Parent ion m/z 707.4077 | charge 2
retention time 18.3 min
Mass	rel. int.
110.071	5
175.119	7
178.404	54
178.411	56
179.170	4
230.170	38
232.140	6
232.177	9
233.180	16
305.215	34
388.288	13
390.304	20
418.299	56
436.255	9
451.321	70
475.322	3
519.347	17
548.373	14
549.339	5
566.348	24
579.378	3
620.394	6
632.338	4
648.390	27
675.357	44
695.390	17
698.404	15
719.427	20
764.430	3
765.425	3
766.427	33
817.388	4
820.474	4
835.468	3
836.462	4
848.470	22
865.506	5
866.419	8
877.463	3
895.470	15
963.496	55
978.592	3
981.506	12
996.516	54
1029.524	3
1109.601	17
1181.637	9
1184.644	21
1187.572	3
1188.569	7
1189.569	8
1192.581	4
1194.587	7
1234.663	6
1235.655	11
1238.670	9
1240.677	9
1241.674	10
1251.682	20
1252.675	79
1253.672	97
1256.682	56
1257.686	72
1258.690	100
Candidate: (tmtpro)-LTEAEDK(tmtpro)
P(correct): 99%
Calculated monoisotopic mass: 1412.8008 Da
Share of listed intensity explained: 36%
Bonds covered: 6 of 6
From protein: Rab GTPase-binding effector protein 1 (RABEP1, Q15276)
Residues: 202-208
Organism: Homo sapiens
Measured neutral mass: 1412.801 Da
What each peak is: 305.215 [cleaved tag]; 390.304 [a(1)]; 418.299 [b(1)]; 451.321 [y(1)]; 519.347 [b(2)]; 566.348 [y(2)]; 620.394 [a(3)]; 648.390 [b(3)]; 695.390 [y(3)]; 698.404 [p-H2O 2+]; 719.427 [b(4)]; 766.427 [y(4)]; 820.474 [a(5)]; 848.470 [b(5)]; 877.463 [y(5)-H2O]; 895.470 [y(5)]; 963.496 [b(6)]; 996.516 [y(6)]

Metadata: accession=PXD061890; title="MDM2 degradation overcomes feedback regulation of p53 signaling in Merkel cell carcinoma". The sample under study is from Homo sapiens. Protein digestion was performed with trypsin. These are HCD spectra acquired on Orbitrap Fusion Lumos.